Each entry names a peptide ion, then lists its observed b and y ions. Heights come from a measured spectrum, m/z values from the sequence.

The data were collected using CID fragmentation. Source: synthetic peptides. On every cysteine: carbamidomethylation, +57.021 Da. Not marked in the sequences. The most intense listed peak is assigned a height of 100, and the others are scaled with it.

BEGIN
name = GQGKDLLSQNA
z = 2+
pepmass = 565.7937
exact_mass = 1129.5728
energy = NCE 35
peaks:
186.087 ... 7 b2
204.098 ... 11 y2
243.109 ... 2 b3
332.156 ... 8 y3
356.703 ... 2 b7++
371.204 ... 4 b4
400.219 ... 3 b8++
419.188 ... 54 y4
444.743 ... 2 y8++
464.248 ... 10 b9++
473.254 ... 5 y9++
486.231 ... 15 b5
521.270 ... 84 b10++
532.273 ... 18 y5
537.283 ... 4 y10++
599.315 ... 18 b6
645.357 ... 8 y6
712.399 ... 100 b7
760.384 ... 8 y7
799.431 ... 22 b8
888.479 ... 2 y8
927.489 ... 33 b9
945.500 ... 26 y9
END

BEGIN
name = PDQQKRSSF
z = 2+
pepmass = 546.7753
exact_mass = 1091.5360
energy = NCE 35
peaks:
166.086 ... 7 y1
213.087 ... 41 b2
253.118 ... 7 y2
340.150 ... 7 y3
341.146 ... 26 b3
377.204 ... 22 b6++
420.720 ... 22 b7++
440.735 ... 74 y7++
464.236 ... 67 b8++
469.204 ... 37 b4
496.251 ... 85 y4
498.249 ... 100 y8++
597.299 ... 15 b5
624.346 ... 56 y5
752.405 ... 44 y6
753.400 ... 33 b6
840.432 ... 7 b7
880.464 ... 44 y7
995.490 ... 19 y8
END

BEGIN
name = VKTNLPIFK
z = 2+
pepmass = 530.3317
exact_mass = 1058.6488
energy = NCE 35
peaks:
228.171 ... 24 b2
294.181 ... 4 y2
329.218 ... 3 b3
407.265 ... 1 y3
416.750 ... 2 y7++
443.261 ... 1 b4
457.279 ... 1 b8++
480.797 ... 32 y8++
504.318 ... 20 y4
556.345 ... 6 b5
617.402 ... 5 y5
731.445 ... 14 y6
766.482 ... 5 b7
832.493 ... 100 y7
913.551 ... 8 b8
END

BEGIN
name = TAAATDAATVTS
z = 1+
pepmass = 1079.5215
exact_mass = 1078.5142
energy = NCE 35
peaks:
531.241 ... 4 b6
602.278 ... 8 b7
673.315 ... 23 b8
774.363 ... 23 b9
873.431 ... 100 b10
974.479 ... 54 b11
END

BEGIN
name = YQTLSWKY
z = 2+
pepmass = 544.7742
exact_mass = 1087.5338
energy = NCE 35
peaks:
182.081 ... 36 y1
292.129 ... 42 b2
310.176 ... 26 y2
348.689 ... 1 y5++
393.177 ... 4 b3
399.213 ... 8 y6++
454.237 ... 37 b7++
463.243 ... 14 y7++
496.255 ... 7 y3
506.261 ... 12 b4
583.287 ... 13 y4
593.293 ... 2 b5
696.372 ... 12 y5
779.372 ... 100 b6
797.419 ... 44 y6
907.467 ... 19 b7
925.478 ... 3 y7
END